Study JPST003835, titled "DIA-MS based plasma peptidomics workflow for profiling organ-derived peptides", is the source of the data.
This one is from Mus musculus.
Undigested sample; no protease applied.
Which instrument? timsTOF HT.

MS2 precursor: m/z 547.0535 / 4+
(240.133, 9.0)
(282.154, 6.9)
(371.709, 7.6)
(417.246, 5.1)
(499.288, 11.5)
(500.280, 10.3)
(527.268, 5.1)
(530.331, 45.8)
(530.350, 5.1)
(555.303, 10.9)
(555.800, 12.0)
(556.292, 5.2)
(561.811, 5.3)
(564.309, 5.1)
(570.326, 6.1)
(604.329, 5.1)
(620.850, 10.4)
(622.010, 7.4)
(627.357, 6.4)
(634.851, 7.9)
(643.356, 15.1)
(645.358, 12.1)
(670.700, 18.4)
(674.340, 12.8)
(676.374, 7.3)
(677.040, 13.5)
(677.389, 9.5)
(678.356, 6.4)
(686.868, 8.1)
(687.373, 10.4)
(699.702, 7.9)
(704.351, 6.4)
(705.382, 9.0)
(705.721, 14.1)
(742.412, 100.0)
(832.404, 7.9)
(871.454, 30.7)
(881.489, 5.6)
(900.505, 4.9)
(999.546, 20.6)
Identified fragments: 417.25 is y(3) +RLE, 530.33 is y(4) +L, 645.36 is y(5) +D, 742.41 is y(6) +P, 371.71 is y(6)²⁺, 871.45 is y(7) +E, 999.55 is y(8) +K, 500.28 is y(8)²⁺, 564.31 is y(9)²⁺ +Q, 620.85 is y(10)²⁺ +L, 677.39 is y(11)²⁺ +L, 627.36 is y(15)³⁺, 676.37 is y(16)³⁺ +F, 705.38 is y(17)³⁺ +S, 704.35 is b(6), 832.40 is b(7) +Q, 555.30 is y(9)-H2O²⁺, 555.80 is y(9)-NH3²⁺, 499.29 is internal LQKE, 527.27 is internal QRNQ, 705.72 is y(17)³⁺+i
Likeliest peptide: ASFQRNQLLQKEPDLRLE
Confidence in the match: very likely
PTMs: none | Chemical formula: C95H157N29O30 | Calculated mass: 2184.1651 Da | Mass error: +9.0 ppm | Backbone bonds with an ion: 13 of 17 | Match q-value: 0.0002 | Neutral mass: 2184.185 Da